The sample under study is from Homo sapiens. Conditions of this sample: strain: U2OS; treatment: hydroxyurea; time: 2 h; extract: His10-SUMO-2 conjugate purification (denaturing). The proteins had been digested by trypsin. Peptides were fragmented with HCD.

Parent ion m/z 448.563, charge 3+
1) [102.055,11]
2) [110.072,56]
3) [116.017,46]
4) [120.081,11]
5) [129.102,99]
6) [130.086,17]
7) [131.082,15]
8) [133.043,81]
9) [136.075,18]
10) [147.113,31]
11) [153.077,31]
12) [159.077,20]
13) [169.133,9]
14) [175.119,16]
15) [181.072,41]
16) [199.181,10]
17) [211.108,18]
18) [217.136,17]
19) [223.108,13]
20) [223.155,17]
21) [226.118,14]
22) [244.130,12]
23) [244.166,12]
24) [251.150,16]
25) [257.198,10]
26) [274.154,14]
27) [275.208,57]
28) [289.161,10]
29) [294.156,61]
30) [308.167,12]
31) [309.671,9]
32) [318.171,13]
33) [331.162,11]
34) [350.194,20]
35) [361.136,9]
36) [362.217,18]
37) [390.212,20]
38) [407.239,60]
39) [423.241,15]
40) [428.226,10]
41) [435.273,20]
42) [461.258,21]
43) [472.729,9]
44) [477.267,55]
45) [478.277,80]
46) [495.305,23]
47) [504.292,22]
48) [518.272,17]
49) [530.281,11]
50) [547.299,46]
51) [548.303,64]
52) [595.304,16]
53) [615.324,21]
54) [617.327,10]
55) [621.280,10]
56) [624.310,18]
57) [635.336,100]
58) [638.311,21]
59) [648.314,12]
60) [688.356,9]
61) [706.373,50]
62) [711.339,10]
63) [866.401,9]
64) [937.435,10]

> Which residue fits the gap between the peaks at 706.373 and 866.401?
A residue mass of 160.031, that of cysteine (C) with carbamidomethylation, matches the observed gap of 160.028.

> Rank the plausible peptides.
[Carbamyl]-HILAC[Carbamidomethyl]ASASDKK, very strong

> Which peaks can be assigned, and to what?
m/z 635.34: y6
m/z 129.10: y1-H2O
m/z 133.04: immonium C(cam)
m/z 478.28: b4
m/z 548.30: y5
m/z 294.16: b2
m/z 407.24: b3
m/z 275.21: y2
m/z 110.07: immonium H
m/z 477.27: y4
m/z 706.37: y7
m/z 181.07: b1
m/z 153.08: a1
m/z 147.11: y1
m/z 638.31: b5
m/z 159.08: internal AS
m/z 130.09: y1-NH3
m/z 131.08: internal AS-CO
m/z 318.17: y6++
m/z 244.13: internal DK
m/z 331.16: internal SDK
m/z 257.20: y2-H2O
m/z 937.44: y9
m/z 617.33: y6-H2O
m/z 361.14: internal SASD
m/z 866.40: y8
m/z 688.36: y7-H2O

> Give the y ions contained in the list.
y1, y2, y4, y5, y6, y7, y8 and y9.

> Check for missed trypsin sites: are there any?
The chain stayed uncut after K11, which makes 1.

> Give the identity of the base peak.
The ion y6 gives the peak at m/z 635.336; it corresponds to the last 6 residues (SASDKK), charge 1+.

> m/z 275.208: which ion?
It is y2 at m/z 275.208: the last 2 residues (KK), charge 1+.